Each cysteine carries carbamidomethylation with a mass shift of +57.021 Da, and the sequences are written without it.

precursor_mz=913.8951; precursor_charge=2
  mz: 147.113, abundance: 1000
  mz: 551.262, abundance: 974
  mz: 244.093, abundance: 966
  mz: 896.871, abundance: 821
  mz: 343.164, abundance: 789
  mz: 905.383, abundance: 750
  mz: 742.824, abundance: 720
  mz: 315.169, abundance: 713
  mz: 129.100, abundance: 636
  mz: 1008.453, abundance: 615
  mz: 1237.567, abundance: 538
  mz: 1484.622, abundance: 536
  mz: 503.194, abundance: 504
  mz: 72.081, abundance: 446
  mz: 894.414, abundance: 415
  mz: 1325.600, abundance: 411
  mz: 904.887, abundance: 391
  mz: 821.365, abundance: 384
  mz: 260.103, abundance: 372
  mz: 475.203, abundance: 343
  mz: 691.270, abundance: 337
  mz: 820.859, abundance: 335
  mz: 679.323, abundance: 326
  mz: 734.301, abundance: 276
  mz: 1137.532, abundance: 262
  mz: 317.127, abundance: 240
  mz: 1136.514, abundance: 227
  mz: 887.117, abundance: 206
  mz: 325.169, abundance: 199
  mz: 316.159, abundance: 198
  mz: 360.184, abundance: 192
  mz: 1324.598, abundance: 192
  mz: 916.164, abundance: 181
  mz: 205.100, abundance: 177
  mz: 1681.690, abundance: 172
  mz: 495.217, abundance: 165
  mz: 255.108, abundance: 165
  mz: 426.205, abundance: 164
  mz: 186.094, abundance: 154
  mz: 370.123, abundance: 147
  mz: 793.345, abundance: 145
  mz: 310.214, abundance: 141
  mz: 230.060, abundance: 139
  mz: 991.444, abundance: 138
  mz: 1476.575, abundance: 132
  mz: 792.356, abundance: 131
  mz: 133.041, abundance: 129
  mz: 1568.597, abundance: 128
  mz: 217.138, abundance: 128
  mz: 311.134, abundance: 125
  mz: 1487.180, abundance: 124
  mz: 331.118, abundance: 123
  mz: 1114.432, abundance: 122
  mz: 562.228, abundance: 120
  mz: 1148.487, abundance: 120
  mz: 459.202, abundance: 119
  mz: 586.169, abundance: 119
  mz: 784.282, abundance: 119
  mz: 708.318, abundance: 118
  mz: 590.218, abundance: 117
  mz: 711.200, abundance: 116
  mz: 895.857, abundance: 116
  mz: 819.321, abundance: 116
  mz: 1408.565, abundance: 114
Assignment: GEGVCSTQNSQQCMLK [very high]
Mods: only the fixed ones | Molecular formula: C70H119N23O28S3 | Mass error: -0.0 ppm | Bond coverage: 11 of 15 | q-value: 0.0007 | Source protein: Acrosomal vesicle protein 1 (ACRV1, A0A3Q2I040) | Protein's organism: Equus caballus
Fragment ions:
  72.081 Imm-V
  147.113 y1
  244.093 b3
  317.127 int(GVC)
  343.164 b4
  503.194 b5
  551.262 y4
  562.228 a6
  590.218 b6
  679.323 y5
  691.270 b7
  734.301 y12-NH3++
  742.824 y12++
  792.356 y13++
  819.321 b8
  820.859 y14++
  821.365 y14++ isotope
  894.414 y7
  904.887 p-H2O++
  905.383 p-NH3++
  991.444 y8-NH3
  1008.453 y8
  1136.514 y9
  1237.567 y10
  1324.598 y11
  1484.622 y12

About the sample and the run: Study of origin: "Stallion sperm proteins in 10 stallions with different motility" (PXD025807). Biological source: Equus caballus. Sample conditions: material: spermatozoa; method: reversed-phase UHPLC, positive ESI, Q-TOF, auto MS/MS, label-free. The digesting enzyme was trypsin. Ions fragmented via CID.